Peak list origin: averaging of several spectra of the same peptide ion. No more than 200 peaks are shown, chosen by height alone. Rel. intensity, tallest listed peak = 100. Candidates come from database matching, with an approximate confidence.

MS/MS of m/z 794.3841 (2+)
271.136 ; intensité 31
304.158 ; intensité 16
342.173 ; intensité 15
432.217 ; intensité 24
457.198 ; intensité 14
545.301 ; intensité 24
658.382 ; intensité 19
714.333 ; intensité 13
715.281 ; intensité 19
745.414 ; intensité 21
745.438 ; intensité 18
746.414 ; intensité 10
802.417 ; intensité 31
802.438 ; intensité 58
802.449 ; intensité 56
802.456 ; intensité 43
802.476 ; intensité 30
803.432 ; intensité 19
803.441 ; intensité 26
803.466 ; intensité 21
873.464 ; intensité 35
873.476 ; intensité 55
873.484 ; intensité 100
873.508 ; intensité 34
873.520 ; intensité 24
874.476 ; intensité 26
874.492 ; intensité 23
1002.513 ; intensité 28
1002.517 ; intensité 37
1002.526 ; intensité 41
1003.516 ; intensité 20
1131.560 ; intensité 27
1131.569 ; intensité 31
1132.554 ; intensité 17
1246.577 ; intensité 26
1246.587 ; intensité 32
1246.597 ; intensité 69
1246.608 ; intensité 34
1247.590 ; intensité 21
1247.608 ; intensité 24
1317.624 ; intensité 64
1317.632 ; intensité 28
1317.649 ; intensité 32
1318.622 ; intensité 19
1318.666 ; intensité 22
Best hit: AAQADEEAGSLLQER - 0.99
Modified residues: none | Elemental formula: C64H106N20O27 | Theoretical neutral mass: 1586.7536 Da | Share of listed intensity explained: 38%
Annotation: 271.136 [b3] | 304.158 [y2] | 342.173 [b4] | 432.217 [y3] | 457.198 [b5] | 545.301 [y4] | 658.382 [y5] | 714.333 [y13-18(2+)] | 715.281 [b7] | 745.414 [y6] | 746.414 [y6 M+1] | 802.438 [y7] | 873.476 [y8] | 1002.517 [y9] | 1003.516 [y9 M+1] | 1131.560 [y10] | 1132.554 [y10 M+1] | 1246.587 [y11] | 1247.590 [y11 M+1] | 1317.632 [y12] | 1318.622 [y12 M+1]

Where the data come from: Origin (species): Zea mays. These are CID spectra.